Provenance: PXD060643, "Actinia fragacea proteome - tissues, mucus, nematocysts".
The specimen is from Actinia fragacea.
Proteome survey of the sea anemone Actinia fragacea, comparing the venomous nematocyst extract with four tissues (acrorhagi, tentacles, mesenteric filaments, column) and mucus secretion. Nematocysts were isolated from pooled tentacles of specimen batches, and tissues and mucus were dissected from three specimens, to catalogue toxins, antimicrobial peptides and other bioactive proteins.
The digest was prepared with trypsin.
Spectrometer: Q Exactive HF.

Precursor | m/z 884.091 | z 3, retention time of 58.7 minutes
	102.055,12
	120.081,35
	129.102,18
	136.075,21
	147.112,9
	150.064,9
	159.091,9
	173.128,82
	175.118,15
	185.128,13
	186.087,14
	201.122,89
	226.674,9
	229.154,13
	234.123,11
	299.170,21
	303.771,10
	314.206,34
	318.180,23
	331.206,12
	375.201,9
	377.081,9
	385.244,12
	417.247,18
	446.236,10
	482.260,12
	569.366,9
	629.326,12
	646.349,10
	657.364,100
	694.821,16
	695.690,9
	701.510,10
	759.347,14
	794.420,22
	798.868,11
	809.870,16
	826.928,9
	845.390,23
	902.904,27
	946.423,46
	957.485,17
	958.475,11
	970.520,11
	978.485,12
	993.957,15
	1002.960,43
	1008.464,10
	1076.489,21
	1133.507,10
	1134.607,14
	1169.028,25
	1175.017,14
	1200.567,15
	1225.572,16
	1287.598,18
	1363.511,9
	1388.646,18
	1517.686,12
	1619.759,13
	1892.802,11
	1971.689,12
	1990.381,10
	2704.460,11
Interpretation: TVLANFLSDATETSGGEYHPTQGVR, highly likely, 90%
Elemental formula: C114H176N32O41; Matched intensity: 73%; Cleavages seen: 18 of 24; Protein: Intraflagellar transport protein 22 homolog (LOC116296147, A0A6P8I5E8); Residues: 63-87; Residues the ladder does not order: T1-V2, G15-E17, P20-Q22, G23-V24
What each peak is: 657.364 y6+; 201.122 b2+; 173.128 a2+; 946.423 y18++; 1002.960 y19++; 120.081 imm. F; 314.206 b3+; 902.904 y17++; 1169.028 y22++; 845.390 y16++; 794.420 y7+; 299.170 LAN internal; 1076.489 y20++; 136.075 imm. Y; 1287.598 y12+; 1388.646 y13+; 957.485 y8+; 694.821 y13++; 1225.572 y23++; 809.870 y15++; 1200.567 y11+; 993.957 y19-H2O++; 175.118 y1+; 186.087 AN internal; 759.347 y14++; 185.128 LA internal; 1517.686 y14+; 102.055 imm. E; 629.326 b6-NH3+; 482.260 b5-NH3+; 385.244 b4+; 331.206 y3+; 646.349 b6+; 1133.507 y21++; 446.236 LANF internal; 375.201 NFL internal